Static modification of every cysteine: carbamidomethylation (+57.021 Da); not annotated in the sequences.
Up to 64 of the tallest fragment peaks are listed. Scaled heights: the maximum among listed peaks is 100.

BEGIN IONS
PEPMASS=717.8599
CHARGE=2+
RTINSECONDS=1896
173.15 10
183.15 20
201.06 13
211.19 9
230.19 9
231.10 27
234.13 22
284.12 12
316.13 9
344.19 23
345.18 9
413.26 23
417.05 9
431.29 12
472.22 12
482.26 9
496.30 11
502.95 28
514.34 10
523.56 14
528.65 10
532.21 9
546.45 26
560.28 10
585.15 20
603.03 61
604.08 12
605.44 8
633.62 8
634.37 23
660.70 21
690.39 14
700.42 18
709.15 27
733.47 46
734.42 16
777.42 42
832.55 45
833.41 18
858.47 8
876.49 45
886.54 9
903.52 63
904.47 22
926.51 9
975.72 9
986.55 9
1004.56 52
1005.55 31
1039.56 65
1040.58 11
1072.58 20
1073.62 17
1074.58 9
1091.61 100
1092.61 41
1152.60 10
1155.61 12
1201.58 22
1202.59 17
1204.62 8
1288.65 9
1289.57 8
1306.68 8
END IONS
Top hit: DDLSTAVVRDESK - 0.99
Intensity explained: 63%
Backbone bonds with an ion: 10 of 12
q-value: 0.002
Observed mass: 1433.705 Da
Assigned peaks: 231.10 (b2), 234.13 (y2), 316.13 (a3), 344.19 (b3), 413.26 (b4-18), 417.05 (y7^2), 431.29 (b4), 502.95 (y9^2), 514.34 (b5-18), 532.21 (b5), 546.45 (y10^2), 603.03 (y11^2), 634.37 (y5), 709.15 (prec-18^2), 733.47 (y6), 734.42 (y6 isotope), 832.55 (y7), 833.41 (y7 isotope), 886.54 (y8-17), 903.52 (y8), 904.47 (y8 isotope), 986.55 (y9-18), 1004.56 (y9), 1005.55 (y9 isotope), 1072.58 (b10), 1091.61 (y10), 1092.61 (y10 isotope), 1201.58 (b11), 1202.59 (b11 isotope), 1204.62 (y11), 1288.65 (b12), 1289.57 (b12 isotope)

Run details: Conditions of this sample: organism: enrichment culture (Acetobacterium wieringae and Comamonas sp.); material: cells; medium: H2/bicarbonate minimal medium; treatment: isoprene; time: 10 days. Digestion: trypsin. Recorded with HCD fragmentation (instrument: Orbitrap Fusion Lumos). Fragment tolerance: 0.5 m/z.